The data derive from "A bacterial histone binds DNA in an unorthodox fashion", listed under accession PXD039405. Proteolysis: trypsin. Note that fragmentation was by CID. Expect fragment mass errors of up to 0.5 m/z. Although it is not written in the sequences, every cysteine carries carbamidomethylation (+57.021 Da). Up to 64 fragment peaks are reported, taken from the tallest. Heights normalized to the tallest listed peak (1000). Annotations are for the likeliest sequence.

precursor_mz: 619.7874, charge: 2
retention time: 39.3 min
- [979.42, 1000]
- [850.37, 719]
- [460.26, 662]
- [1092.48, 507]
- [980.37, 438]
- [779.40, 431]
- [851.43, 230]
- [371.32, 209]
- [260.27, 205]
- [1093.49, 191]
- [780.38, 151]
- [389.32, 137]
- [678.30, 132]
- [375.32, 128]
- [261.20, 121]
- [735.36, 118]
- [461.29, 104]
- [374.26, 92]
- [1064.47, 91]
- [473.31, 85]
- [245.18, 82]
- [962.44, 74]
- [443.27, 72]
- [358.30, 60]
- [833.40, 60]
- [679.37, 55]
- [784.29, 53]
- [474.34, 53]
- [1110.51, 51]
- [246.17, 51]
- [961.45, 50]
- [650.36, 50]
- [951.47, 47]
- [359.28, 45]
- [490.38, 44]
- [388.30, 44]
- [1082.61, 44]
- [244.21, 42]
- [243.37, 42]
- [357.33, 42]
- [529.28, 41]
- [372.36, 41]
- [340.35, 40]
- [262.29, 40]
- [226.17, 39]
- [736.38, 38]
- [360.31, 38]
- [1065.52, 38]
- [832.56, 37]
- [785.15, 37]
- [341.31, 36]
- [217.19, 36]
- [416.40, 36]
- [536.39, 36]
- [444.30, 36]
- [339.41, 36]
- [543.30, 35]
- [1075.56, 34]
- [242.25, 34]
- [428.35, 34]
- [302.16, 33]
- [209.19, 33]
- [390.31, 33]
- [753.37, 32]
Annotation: b2-H2O (226.17) | y2-H2O (242.25) | b2 (244.21) | y2 (260.27) | y3-H2O (371.32) | y3-H2O M+1 (372.36) | y3 (389.32) | b4-NH3 (443.27) | b4 (460.26) | b4 M+1 (461.29) | b5-H2O (529.28) | y5-H2O (543.30) | a6 (650.36) | b6 (678.30) | b6 M+1 (679.37) | b7 (735.36) | b7 M+1 (736.38) | y7 (779.40) | y7 M+1 (780.38) | b8-NH3 (833.40) | b8 (850.37) | b8 M+1 (851.43) | b9-H2O (961.45) | b9-NH3 (962.44) | b9 (979.42) | b9 M+1 (980.37) | y10-H2O or a10 (1064.47) | b10-NH3 (1075.56) | y10 (1082.61) | b10 (1092.48) | b10 M+1 (1093.49)
Candidates, best first:
1. RSTDSMGDELK - 0.99
PTMs: none
Calculated monoisotopic mass: 1237.5609 Da
Precursor error: -0.5 ppm
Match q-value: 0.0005
Protein: Preprotein translocase (B9G79_00405, A0A1Z3N3Y0)
Order not shown by the fragments: T3-D4, S5-M6